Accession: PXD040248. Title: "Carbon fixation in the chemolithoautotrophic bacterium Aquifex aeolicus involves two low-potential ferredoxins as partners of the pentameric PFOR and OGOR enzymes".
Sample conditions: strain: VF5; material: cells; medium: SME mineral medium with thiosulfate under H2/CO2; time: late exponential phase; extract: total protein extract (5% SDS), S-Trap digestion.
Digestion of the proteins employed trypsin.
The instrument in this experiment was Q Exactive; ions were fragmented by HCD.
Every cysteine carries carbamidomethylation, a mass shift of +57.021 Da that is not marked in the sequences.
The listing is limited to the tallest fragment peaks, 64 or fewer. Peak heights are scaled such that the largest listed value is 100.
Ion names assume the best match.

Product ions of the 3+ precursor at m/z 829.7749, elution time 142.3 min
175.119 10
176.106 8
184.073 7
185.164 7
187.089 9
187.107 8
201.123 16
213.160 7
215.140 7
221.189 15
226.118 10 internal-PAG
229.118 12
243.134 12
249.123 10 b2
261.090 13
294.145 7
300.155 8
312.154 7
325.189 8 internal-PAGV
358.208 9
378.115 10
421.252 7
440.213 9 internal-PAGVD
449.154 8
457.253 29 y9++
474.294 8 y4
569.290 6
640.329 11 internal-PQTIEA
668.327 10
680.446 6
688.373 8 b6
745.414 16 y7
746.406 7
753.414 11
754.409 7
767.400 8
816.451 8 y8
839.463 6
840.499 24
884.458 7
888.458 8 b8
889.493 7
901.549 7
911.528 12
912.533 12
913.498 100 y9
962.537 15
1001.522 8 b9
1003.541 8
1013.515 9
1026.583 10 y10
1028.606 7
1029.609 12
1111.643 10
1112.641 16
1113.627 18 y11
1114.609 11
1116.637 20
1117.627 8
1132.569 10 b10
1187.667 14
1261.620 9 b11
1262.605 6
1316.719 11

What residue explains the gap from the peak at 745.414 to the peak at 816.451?
Gap: 71.037 | Match: alanine (A) | Residue mass: 71.037

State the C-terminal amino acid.
Lysine, symbol K.

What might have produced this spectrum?
FTPQTIEALMEISLPAGVDVEVK
Chance of being right: 99%

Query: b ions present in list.
b2, b6, b8, b9, b10 and b11.

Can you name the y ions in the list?
y4, y7, y8, y9, y10 and y11.

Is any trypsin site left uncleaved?
The peptide contains none.